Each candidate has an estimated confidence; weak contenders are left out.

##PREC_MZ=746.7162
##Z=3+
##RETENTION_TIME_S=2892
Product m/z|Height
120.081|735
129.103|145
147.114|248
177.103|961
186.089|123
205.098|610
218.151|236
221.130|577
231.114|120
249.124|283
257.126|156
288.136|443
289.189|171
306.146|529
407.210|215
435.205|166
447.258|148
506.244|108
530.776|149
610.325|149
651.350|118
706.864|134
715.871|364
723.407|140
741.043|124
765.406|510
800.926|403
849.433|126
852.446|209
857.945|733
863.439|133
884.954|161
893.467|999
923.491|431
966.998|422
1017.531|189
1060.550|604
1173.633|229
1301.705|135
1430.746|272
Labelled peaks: 147.114 [y(1)] | 218.151 [y(2)] | 289.189 [y(3)] | 447.258 [y(5)] | 610.325 [y(6)] | 723.407 [y(7)] | 852.446 [y(8)] | 923.491 [y(9)] | 1060.550 [y(10)] | 530.776 [y(10)++] | 1173.633 [y(11)] | 1301.705 [y(12)] | 651.350 [y(12)++] | 1430.746 [y(13)] | 715.871 [y(13)++] | 765.406 [y(14)++] | 800.926 [y(15)++] | 857.945 [y(16)++] | 893.467 [y(17)++] | 966.998 [y(18)++] | 1017.531 [y(19)++] | 205.098 [b(2)] | 306.146 [b(3)] | 129.103 [y(1)-H2O] | 706.864 [y(13)-H2O++] | 849.433 [y(16)-NH3++] | 884.954 [y(17)-NH3++] | 288.136 [b(3)-H2O] | 435.205 [b(4)-H2O] | 506.244 [b(5)-H2O] | 177.103 [a(2)] | 741.043 [prec-NH3+++] | 186.089 [internal AN] | 221.130 [internal FT-CO] | 231.114 [internal FT-H2O] | 249.124 [internal FT] | 257.126 [internal ANA] | 120.081 [Imm-F]
Putative IDs:
1. GFTFANAVEQLHAELYSAAAK	99%
PTMs: none
Calculated monoisotopic mass: 2237.1117 Da
Mass error: +6.7 ppm
Explained intensity: 97%
Bonds covered: 18 of 20
Protein: Rubrerythrin (C3Y92_09105, A0A4P6HKD0)
Residues: 102-122
Neutral mass: 2237.127 Da

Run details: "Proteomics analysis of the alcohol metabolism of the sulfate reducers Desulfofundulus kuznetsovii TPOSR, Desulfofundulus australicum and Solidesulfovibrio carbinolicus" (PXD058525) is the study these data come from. The sample: material: cells; genotype: wild type; treatment: electron donor: methanol; dose: 20 mM; medium: sulfate basal medium with cobalt and vitamin B12; time: mid-exponential phase. Protein cleavage by trypsin. Instrument: Orbitrap Exploris 480 (fragmentation by HCD).